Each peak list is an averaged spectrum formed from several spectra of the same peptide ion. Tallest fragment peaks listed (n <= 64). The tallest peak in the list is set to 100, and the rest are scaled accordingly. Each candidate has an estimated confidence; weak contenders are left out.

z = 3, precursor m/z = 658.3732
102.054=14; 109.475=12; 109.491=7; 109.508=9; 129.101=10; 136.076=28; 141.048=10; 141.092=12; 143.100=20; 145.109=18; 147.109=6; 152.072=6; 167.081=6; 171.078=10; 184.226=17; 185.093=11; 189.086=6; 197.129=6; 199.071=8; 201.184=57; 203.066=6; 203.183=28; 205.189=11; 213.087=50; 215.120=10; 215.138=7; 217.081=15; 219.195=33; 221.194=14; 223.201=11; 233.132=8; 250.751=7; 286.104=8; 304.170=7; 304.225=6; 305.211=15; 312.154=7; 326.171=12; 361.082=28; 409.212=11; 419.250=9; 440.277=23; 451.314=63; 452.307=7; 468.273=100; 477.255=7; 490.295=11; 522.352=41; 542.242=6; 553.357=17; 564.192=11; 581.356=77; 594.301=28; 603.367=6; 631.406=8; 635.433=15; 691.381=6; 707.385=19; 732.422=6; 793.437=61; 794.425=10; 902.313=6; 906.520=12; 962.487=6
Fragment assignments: 451.314 y1 +K(+304.21), 522.352 y2 +A, 635.433 y3 +L, 468.273 b1 +(+304.21)-Y, 581.356 b2 +L, 793.437 b4 +PD, 906.520 b5 +L, 440.277 a1, 553.357 a2, 326.171 internal LPD, 542.242 internal PDLTD, 102.054 imm E, 136.076 imm Y, 305.211 tag ion
Top hit: (+304.21)-YLPDLTDSELAK(+304.21)
Match probability: 0.99
Elemental formula: C75[13C]14H145N19[15N]2O28 | Calculated mass: 1972.0978 Da | Matched intensity: 43% | Cleavages seen: 7 of 11 | Protein: Ribulose bisphosphate carboxylase small subunit 1A, chloroplastic (RBCS-1A, P10795) | Stretches of unproven order: P3-D4, T6-E9

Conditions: Origin (species): Arabidopsis thaliana. Spectra were acquired by HCD fragmentation.